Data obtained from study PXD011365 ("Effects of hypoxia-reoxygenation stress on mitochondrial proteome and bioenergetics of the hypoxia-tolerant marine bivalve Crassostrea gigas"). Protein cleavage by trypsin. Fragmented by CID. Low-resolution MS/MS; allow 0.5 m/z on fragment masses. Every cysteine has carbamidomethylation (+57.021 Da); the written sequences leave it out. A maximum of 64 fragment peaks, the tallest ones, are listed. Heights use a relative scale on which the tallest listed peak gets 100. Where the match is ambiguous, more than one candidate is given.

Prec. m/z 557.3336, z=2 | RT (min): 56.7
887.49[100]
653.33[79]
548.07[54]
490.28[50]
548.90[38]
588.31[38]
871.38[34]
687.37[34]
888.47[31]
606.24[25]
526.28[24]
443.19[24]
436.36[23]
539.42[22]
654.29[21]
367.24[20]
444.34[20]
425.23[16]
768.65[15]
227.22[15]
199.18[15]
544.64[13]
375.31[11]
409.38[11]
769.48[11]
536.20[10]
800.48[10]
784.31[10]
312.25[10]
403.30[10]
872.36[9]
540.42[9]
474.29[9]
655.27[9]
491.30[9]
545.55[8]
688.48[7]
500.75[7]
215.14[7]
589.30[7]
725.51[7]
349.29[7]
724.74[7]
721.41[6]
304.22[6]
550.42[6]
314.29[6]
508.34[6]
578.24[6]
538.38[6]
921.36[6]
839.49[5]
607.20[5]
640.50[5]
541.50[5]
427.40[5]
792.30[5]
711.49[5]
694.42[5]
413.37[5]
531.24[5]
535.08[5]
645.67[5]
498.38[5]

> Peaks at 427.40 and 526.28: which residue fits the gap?
The gap comes to 98.88. The residue that fits is valine (V), residue mass 99.07.

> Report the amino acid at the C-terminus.
Lysine, written K.

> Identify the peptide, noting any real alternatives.
LISLVNAQQK - 99%

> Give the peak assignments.
403.30 y3, 474.29 y4, 588.31 y5, 687.37 y6, 800.48 y7, 887.49 y8, 500.75 y9++, 227.22 b2, 314.29 b3, 427.40 b4, 526.28 b5, 640.50 b6, 711.49 b7, 839.49 b8, 409.38 b4-H2O, 508.34 b5-H2O, 694.42 b7-NH3, 199.18 a2, 498.38 a5, 548.07 precursor-H2O++, 589.30 y5 isotope, 688.48 y6 isotope, 888.47 y8 isotope

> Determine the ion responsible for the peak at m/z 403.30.
m/z 403.30, ion y3, the last 3 residues (QQK), charge 1+.